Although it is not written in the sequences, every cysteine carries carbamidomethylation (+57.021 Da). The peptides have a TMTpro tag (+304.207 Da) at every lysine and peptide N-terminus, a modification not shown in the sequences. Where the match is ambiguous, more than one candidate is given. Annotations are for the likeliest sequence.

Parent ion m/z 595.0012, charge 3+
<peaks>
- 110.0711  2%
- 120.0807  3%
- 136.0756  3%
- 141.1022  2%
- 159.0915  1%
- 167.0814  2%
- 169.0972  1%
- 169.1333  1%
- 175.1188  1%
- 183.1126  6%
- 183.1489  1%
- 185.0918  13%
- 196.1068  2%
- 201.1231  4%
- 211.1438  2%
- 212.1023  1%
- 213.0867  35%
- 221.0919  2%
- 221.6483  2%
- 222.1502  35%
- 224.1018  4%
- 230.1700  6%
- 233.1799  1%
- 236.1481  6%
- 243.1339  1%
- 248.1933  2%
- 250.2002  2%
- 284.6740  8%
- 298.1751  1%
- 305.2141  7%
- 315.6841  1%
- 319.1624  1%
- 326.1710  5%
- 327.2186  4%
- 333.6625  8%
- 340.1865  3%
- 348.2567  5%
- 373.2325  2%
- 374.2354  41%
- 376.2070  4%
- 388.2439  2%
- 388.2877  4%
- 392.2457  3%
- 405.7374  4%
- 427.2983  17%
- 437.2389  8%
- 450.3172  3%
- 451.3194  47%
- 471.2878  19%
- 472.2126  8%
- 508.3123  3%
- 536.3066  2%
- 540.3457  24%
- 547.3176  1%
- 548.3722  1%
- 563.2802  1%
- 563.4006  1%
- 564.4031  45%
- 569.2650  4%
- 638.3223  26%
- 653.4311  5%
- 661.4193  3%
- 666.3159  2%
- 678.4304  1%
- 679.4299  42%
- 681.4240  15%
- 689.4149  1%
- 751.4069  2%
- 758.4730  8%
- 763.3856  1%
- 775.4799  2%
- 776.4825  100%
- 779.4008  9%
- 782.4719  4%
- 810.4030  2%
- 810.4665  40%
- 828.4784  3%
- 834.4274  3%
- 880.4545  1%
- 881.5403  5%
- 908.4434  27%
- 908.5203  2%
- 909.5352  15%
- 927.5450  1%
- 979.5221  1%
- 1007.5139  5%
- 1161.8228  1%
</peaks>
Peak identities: 451.3194 is y1 +K, 564.4031 is y2 +L, 679.4299 is y3 +D, 776.4825 is y4 +P, 373.2325 is y7^3 +LEV, 472.2126 is b1 +S(+79.97), 569.2650 is b2 +P, 666.3159 is b3 +P, 779.4008 is b4 +L, 908.4434 is b5 +E, 1007.5139 is b6 +V, 661.4193 is y3-18, 758.4730 is y4-18, 471.2878 is b2-98, 681.4240 is b4-98, 810.4665 is b5-98, 909.5352 is b6-98, 638.3223 is a3, 751.4069 is a4, 880.4545 is a5, 979.5221 is a6, 183.1489 is internal PL-28, 185.0918 is internal PD-28, 211.1438 is internal PL, 213.0867 is internal PD, 243.1339 is internal LE, 326.1710 is internal EVP, 340.1865 is internal PLE, 437.2389 is internal PPLE, 536.3066 is internal PPLEV, 305.2141 is cleaved tag
Rank 1: S(+79.97)PPLEVPDLK 99%
PTMs: phosphorylation on S1
Calculated monoisotopic mass: 1781.9825 Da
Matched intensity: 66%
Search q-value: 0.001
Protein match: Neuronal acetylcholine receptor subunit alpha-4 (Chrna4, P09483)
Location: 428-437
Taxon: Rattus norvegicus
Precursor neutral mass: 1781.982 Da
Residues the ladder does not order: none

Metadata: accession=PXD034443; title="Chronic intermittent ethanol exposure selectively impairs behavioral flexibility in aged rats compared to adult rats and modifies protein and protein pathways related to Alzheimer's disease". Taxon: Rattus norvegicus. Recorded for this sample: material: hippocampus; time: aged (70 weeks old at start); extract: phosphopeptide enrichment; tmt mix: ethanol gavage and water gavage rats; fraction: 11. Protease used: trypsin. The instrument used was Q Exactive HF.